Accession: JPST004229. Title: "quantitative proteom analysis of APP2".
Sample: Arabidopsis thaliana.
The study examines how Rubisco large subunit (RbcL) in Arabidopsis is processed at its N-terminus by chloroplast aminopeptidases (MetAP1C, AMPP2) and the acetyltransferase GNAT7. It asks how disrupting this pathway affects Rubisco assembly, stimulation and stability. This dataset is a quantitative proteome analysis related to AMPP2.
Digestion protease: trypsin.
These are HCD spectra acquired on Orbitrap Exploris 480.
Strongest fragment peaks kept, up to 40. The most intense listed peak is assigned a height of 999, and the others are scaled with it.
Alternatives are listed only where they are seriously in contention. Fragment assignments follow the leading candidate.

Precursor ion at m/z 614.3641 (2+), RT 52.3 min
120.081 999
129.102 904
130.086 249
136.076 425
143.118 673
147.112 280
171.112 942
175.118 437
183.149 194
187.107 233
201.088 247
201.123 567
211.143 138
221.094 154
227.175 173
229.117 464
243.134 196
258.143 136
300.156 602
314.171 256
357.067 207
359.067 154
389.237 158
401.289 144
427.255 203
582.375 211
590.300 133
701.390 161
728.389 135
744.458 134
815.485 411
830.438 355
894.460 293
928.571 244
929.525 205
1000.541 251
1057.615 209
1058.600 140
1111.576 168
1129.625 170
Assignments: {"y1 +K": 147.112, "y3 +LE": 389.237, "y6 +ELL": 744.458, "y7 +A": 815.485, "y8 +I": 928.571, "y9 +E": 1057.615, "b2 +VA": 171.112, "b3 +E": 300.156, "y1-H2O": 129.102, "y1-NH3": 130.086, "y2-H2O": 258.143, "a2": 143.118, "internal AEI": 314.171, "internal IAEL": 427.255}
Putative peptide: VAEIAELLLEK
Estimated probability: 0.99
Formula: C56H98N12O18; Error: +1.2 ppm; Intensity explained: 44%; Backbone bonds with an ion: 6 of 10; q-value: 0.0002